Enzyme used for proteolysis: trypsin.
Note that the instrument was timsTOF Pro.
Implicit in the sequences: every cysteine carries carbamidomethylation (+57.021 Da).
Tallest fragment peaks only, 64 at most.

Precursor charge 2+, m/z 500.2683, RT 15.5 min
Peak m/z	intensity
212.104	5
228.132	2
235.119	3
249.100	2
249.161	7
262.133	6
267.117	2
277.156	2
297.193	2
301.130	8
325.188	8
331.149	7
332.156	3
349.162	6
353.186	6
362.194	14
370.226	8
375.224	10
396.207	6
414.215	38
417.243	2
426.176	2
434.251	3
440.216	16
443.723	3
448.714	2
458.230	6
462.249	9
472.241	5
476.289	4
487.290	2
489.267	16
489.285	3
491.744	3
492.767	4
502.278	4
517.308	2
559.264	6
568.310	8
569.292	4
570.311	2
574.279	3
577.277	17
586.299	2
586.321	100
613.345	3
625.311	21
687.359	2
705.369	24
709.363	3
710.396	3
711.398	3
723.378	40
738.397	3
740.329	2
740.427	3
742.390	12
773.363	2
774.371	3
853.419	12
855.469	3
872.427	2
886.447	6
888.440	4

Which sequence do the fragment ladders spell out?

The precursor ion (m/z 500.2683, charge 2+) has a neutral mass of 998.522 Da.

y ladder as read from the C-terminus, with water plus a proton (19.018) as the base:
y? 375.224: +356.206 = an unresolved gap
y? 489.267: +114.043 = N
y? 586.321: +97.054 = P
y? 723.378: +137.057 = H
y? 886.447: +163.069 = Y
MH+ exceeds the last y ion by 113.08, corresponding to L/I

We read the b series from the N-terminus, starting from a proton (1.007):
b2 277.156: +276.149 = a mass that would fit L/I + Y
b3 414.215: +137.059 = H
b5 625.311: +211.096 = a mass that would fit N + P
b6 738.397: +113.086 = L/I
b7 853.419: +115.022 = D
Beyond the last b ion, up to the whole peptide (MH+, less water): 128.10 = K

The matched peptide reads LYHPNIDK and has a calculated mass of 998.519 Da. Caveat: nothing in these steps tells L from I.

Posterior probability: 95%
Annotated peaks:
mz,ion
586.32,y5
723.38,y6
414.22,b3
705.37,y6-H2O
625.31,b5
489.27,y4
440.22,int PNID
362.19,y6 2+
853.42,b7
375.22,y3
462.25,int HPNI
325.19,int PNI
568.31,y5-H2O
301.13,int YH
249.16,a2
886.45,y7
396.21,b3-H2O
349.16,int HPN
353.19,y6-H2O 2+
212.10,int PN
472.24,y4-NH3
569.29,y5-NH3
738.40,b6
443.72,y7 2+
710.40,a6
235.12,int HP
277.16,b2